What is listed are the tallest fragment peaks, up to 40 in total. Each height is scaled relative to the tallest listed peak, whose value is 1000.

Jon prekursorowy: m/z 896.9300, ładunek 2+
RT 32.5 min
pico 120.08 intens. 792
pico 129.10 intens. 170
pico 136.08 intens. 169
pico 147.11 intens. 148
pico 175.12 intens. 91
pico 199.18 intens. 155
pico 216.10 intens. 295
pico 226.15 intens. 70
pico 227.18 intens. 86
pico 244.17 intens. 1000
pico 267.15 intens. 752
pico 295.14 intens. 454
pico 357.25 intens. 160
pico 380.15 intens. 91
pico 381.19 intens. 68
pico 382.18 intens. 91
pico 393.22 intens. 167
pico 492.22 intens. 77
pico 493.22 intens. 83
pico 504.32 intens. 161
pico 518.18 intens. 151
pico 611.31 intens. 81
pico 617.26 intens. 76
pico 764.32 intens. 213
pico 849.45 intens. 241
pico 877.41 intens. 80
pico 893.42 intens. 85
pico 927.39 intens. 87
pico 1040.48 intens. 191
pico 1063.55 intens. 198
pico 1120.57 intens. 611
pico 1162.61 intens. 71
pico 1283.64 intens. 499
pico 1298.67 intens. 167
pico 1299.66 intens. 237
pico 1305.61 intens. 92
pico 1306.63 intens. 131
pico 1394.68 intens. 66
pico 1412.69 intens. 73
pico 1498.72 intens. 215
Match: FFSQYGDVMDVFIPK, 90%
Mods: none | Elemental formula: C86H121N17O23S | Precursor mass error: -4.9 ppm | From protein: TAR DNA-binding protein 43 (TARDBP, Q13148) | Neutral mass: 1791.845 Da | Residues the ladder does not order: D7-V8, M9-V11
Marked peaks:
imm. F 120.08
y1-H2O 129.10
imm. Y 136.08
y1 147.11
SQ internal 216.10
y2-H2O 226.15
y2 244.17
a2 267.15
b2 295.14
y3 357.25
b3 382.18
b4-H2O 492.22
y4 504.32
y7 849.45
b8-NH3 927.39
y9 1063.55
y10 1120.57
y11 1283.64
y12-NH3 1394.68
y13 1498.72

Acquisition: Species: Homo sapiens. Experimental condition: run type: fraction series; strain: HEK293; material: cells; fraction: 06. These are HCD spectra.